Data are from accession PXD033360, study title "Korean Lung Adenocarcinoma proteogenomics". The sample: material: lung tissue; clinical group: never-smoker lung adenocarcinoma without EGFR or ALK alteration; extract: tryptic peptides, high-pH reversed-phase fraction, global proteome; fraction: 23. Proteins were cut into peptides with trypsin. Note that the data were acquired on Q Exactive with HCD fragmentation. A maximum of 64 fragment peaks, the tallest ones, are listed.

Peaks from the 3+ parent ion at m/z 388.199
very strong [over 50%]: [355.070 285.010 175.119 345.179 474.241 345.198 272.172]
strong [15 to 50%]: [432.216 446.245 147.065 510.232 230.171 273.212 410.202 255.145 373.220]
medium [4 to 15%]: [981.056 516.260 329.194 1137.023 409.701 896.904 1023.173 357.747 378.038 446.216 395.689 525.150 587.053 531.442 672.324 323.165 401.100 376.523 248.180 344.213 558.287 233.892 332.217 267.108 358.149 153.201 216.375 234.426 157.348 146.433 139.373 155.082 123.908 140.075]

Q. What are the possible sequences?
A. (tmt)-DEC(cam)RTPR
Reliability: 95%

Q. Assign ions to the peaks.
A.
y_1 175.12
tag ion 230.17
y_2-NH3 255.15
y_2 272.17
y_5²⁺ 345.18
b_1 345.20
y_3 373.22
b_4²⁺ 395.69
y_6²⁺ 409.70
b_5²⁺ 446.22
a_2 446.25
b_2 474.24
y_5-NH3 672.32

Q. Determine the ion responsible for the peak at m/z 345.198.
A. That peak, m/z 345.198, is b_1: the first residue (D), charge 1+.

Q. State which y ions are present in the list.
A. y1, y2, y3, y5 and y6.